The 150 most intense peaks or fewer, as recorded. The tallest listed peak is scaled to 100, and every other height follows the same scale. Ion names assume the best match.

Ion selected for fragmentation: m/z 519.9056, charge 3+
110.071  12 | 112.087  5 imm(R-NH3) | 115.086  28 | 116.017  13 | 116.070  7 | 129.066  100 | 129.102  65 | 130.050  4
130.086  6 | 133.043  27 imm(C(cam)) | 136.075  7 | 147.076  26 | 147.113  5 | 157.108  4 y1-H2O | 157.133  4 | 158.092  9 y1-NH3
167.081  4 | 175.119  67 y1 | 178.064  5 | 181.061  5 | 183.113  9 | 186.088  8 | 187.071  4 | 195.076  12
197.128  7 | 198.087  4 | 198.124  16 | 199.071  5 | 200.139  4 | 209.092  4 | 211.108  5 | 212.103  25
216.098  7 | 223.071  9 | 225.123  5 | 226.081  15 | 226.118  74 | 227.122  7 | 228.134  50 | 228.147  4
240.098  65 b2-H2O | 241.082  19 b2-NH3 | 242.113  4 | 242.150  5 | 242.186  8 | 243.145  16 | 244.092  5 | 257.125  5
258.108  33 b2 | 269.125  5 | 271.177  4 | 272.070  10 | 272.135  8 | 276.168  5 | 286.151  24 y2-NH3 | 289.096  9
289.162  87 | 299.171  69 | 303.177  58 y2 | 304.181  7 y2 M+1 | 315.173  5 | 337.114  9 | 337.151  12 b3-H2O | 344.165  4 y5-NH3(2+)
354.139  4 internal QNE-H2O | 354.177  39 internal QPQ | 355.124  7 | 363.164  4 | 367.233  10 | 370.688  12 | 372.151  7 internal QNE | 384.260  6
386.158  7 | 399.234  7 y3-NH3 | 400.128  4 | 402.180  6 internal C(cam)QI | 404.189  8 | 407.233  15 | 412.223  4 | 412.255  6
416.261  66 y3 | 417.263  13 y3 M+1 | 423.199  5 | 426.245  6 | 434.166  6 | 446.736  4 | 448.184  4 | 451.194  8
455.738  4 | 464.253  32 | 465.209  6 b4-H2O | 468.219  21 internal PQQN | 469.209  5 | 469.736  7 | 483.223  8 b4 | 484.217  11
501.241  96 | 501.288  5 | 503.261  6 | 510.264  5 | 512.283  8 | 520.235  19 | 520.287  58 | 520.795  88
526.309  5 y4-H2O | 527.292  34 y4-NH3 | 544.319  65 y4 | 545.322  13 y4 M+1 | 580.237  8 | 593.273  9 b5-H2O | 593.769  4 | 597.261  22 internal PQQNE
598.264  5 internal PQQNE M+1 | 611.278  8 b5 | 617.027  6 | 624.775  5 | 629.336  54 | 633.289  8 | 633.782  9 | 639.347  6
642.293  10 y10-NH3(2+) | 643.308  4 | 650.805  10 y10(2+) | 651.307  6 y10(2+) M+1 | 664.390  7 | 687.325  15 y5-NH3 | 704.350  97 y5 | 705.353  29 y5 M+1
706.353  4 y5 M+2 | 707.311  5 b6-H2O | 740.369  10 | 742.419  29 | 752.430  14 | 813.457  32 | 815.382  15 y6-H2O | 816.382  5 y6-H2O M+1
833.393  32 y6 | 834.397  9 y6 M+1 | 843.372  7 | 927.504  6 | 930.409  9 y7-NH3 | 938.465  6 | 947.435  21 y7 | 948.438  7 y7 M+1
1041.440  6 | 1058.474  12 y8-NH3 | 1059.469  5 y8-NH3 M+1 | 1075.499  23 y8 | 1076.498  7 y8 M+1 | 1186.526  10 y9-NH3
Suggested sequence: EQPQQNEC(cam)QIQR, probability 0.99
Formula: C61H100N22O24S | Precursor error: -3.3 ppm | Explained intensity: 40% | Cleavages seen: 9 of 11 | Protein: Glycinin G3 (GY3, P11828) | Residues: 24-35 | Precursor neutral mass: 1556.695 Da
Looks chimeric with: LNALKPDNR/2 at m/z 520.79, with b2 228.134, y2 289.162, b3 299.171, y3 404.189, b4 412.255, y4 501.241, y5 629.336, y6 742.419, b7 752.430, y7 813.457, y8 927.504

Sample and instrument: Recorded for this sample: organism: Glycine max; material: soybean protein isolate; extract: alkaline extraction, acid precipitation, soluble at pH 7.2, ultrafiltration 3 kDa. The enzyme used for digestion was trypsin. Note that the data were acquired on Orbitrap Exploris 480 with HCD fragmentation.